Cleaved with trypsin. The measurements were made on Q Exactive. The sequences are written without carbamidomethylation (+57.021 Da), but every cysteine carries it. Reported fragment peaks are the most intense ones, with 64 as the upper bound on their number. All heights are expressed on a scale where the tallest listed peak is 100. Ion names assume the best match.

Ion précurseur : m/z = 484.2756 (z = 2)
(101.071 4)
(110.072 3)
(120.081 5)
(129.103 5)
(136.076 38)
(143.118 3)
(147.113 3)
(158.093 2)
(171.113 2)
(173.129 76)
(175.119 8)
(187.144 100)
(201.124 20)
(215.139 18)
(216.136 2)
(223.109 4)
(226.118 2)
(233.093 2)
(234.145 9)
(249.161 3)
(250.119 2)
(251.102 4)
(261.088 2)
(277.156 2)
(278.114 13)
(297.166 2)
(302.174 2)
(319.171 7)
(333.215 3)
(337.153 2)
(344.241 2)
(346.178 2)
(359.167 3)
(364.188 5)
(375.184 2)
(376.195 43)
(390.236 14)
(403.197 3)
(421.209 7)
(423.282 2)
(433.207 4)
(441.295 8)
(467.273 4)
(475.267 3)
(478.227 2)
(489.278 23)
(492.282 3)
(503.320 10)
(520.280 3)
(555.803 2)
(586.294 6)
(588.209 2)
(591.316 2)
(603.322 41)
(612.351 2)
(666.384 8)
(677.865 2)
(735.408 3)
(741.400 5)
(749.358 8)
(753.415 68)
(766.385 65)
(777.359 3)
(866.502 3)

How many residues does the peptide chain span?
Residue count: 9.

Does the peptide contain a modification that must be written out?
No modifications to list.

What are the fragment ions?
  147.11 y1
  234.15 y2
  333.22 y3
  390.24 y4
  503.32 y5
  666.38 y6
  753.42 y7
  866.50 y8
  215.14 b2
  302.17 b3
  129.10 y1-H2O
  216.14 y2-H2O
  735.41 y7-H2O
  187.14 a2
  475.27 precursor-H2O++
  143.12 int. IG-CO
  171.11 int. IG
  223.11 int. SY-CO
  233.09 int. SY-H2O
  249.16 int. YI-CO
  251.10 int. SY
  277.16 int. YI
  421.21 int. SYIG
  136.08 imm. Y

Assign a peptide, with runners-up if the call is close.
TLSYIGVSK
Confidence: high, 99%
Lower-ranked matches: none close
Likely interfering peptide: SLYNLGGSR, charge 2, m/z 483.75; its peaks: y1 175.12, b2 201.12, y3 319.17, b3 364.19, y4 376.20, b4 478.23, y5 489.28, b5 591.32, y6 603.32, y7 766.39